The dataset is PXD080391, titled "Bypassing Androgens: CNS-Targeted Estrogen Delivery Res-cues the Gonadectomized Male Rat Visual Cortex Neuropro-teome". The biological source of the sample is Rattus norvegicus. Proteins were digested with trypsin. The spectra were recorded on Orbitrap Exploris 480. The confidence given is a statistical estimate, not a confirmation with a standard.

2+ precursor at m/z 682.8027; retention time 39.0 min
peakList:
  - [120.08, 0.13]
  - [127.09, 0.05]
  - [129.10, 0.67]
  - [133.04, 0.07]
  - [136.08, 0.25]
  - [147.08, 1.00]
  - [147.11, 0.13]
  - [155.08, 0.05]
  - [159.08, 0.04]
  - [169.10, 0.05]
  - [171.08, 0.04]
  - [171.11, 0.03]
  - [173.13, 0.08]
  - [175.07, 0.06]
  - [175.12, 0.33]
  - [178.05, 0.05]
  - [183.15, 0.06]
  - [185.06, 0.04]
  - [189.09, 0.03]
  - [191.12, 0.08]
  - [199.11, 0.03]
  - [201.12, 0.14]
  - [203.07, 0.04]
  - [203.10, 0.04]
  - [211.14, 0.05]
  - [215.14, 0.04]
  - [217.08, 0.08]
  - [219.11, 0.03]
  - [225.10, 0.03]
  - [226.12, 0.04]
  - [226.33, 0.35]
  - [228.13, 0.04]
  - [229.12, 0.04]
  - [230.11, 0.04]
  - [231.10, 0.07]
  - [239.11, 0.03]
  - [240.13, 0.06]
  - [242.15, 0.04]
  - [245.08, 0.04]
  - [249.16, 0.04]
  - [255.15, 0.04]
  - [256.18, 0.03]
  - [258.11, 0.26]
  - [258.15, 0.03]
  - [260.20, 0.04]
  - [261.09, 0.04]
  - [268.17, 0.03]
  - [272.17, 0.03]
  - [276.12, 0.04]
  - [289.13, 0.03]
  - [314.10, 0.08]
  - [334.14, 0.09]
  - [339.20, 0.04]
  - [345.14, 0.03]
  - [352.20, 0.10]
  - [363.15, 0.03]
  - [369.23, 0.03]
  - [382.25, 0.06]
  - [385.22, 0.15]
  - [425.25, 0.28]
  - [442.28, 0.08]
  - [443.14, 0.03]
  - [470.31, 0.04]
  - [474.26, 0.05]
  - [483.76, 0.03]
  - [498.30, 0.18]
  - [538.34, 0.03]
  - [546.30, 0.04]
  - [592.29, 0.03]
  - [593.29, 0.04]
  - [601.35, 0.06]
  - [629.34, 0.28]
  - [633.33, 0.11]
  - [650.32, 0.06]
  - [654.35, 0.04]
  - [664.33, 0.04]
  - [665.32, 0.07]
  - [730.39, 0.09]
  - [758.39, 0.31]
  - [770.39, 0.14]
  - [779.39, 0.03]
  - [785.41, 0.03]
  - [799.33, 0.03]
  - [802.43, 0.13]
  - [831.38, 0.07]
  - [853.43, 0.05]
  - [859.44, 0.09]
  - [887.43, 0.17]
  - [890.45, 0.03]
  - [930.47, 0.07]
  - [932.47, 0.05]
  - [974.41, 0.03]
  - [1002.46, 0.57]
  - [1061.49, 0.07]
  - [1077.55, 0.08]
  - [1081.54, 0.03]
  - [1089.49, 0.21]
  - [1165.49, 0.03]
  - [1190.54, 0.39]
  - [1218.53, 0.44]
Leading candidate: RVEIMEEDSEQ (confident)
Monoisotopic mass: 1363.5926 Da; Intensity explained: 43%; Protein match: Ubiquitin carboxyl-terminal hydrolase (Usp14, Q5U2N2); Residues: 483-493; Precursor neutral mass: 1363.591 Da; Residues the ladder does not order: R1-V2
Peaks accounted for:
- 147.08: y1
- 256.18: b2
- 258.11: y2-18
- 276.12: y2
- 345.14: y3-18
- 363.15: y3
- 385.22: b3
- 470.31: a4
- 498.30: b4
- 601.35: a5
- 629.34: b5
- 730.39: a6
- 758.39: b6
- 859.44: a7
- 887.43: b7
- 1002.46: b8
- 1061.49: a9
- 1089.49: b9
- 1190.54: a10
- 1218.53: b10